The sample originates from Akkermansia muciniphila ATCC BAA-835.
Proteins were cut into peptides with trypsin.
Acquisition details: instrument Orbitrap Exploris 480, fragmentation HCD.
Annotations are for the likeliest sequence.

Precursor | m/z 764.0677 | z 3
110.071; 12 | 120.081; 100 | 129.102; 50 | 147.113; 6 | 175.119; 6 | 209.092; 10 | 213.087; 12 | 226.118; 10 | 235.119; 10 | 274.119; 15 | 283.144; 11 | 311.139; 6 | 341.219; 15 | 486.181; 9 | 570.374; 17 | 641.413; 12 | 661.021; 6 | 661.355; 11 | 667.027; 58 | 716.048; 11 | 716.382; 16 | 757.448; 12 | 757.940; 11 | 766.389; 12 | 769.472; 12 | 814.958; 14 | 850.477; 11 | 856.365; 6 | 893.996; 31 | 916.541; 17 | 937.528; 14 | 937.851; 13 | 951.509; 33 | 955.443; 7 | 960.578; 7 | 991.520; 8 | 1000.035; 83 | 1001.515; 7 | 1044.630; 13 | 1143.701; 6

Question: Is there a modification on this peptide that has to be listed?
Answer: Modifications to report: none.

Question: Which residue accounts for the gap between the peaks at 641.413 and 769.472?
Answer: The gap comes to 128.059. The residue that fits is glutamine (Q), residue mass 128.059.

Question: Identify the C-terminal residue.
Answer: Arginine (R).

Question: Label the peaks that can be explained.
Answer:
175.119 y1
570.374 y5
641.413 y6
769.472 y7
916.541 y8
1044.630 y9
1143.701 y10
757.448 y13^2
814.958 y14^2
850.477 y15^2
893.996 y16^2
951.509 y17^2
1000.035 y18^2
667.027 y18^3
716.048 y19^3
991.520 y18-NH3^2
274.119 b3-H2O
213.087 int(PD)
486.181 int(PDSAD)
120.081 imm F
716.382 y19^3 iso1

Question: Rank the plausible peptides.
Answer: GSFPDSADLQEVKFQAPVKAR
How sure: 0.99
Not ruled out: none close